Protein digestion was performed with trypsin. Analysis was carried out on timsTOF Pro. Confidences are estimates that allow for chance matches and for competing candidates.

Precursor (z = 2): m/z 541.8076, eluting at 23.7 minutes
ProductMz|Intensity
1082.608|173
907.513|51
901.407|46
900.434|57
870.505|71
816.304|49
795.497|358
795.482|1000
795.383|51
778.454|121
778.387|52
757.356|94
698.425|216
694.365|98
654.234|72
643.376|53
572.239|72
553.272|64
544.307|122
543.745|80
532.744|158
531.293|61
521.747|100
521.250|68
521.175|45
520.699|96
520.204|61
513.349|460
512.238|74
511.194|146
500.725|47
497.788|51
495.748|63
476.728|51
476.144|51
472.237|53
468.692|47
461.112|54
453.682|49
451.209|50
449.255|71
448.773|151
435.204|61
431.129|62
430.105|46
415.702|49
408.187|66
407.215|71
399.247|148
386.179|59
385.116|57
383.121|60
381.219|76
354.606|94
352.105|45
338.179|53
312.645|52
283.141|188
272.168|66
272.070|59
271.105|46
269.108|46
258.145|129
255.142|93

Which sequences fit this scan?
WTPGQPLKR [high]

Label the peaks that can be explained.
283.141 is internal PGQ, 448.773 is y8^2+, 513.349 is y4, 698.425 is y6, 778.454 is y7-NH3, 795.482 is y7, 1082.608 is precursor

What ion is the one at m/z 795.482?
m/z 795.482 is due to y7, that is, the last 7 residues (PGQPLKR), charge 1+.

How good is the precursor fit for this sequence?
Using the theoretical m/z of 541.8089, one obtains an error of -2.4 ppm.

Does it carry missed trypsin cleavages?
1; cleavage was missed after K8.